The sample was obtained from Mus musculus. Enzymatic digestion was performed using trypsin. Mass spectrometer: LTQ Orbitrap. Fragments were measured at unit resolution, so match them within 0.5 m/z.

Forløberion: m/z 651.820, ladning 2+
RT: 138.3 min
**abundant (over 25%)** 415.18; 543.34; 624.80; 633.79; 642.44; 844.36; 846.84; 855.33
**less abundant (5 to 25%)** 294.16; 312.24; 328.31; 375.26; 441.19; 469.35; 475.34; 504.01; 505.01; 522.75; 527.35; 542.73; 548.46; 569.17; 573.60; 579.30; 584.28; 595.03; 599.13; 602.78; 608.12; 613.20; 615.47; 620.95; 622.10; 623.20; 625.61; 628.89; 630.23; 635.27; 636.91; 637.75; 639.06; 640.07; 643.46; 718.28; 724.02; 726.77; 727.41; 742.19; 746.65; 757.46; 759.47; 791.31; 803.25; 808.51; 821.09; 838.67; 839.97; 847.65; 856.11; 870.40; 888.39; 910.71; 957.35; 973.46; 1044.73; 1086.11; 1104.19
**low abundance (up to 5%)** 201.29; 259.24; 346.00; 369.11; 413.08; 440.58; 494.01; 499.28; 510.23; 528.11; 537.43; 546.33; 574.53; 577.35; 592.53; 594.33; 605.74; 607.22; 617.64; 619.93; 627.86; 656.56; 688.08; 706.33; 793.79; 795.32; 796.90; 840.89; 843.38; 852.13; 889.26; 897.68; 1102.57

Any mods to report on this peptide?
Yes. Modification(s): a heavy SILAC label on R11.

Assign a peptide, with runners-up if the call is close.
EEAESTLQSFR[+6.0201]
Posterior probability: 0.99

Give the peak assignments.
642.44 is prec-H2O(2+), 415.18 is y3, 543.34 is y4, 844.36 is y7, 1044.73 is y9, 757.46 is y6, 328.31 is y2, 522.75 is y9(2+), 441.19 is b4-H2O, 973.46 is y8, 957.35 is b9-H2O, 888.39 is b8, 312.24 is b3-H2O, 870.40 is b8-H2O, 259.24 is b2, 546.33 is b5, 889.26 is b8 M+1

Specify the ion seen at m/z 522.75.
You are looking at y9(2+) at m/z 522.75, which corresponds to the last 9 residues (AESTLQSFR), charge 2+.

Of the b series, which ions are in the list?
b2, b5 and b8.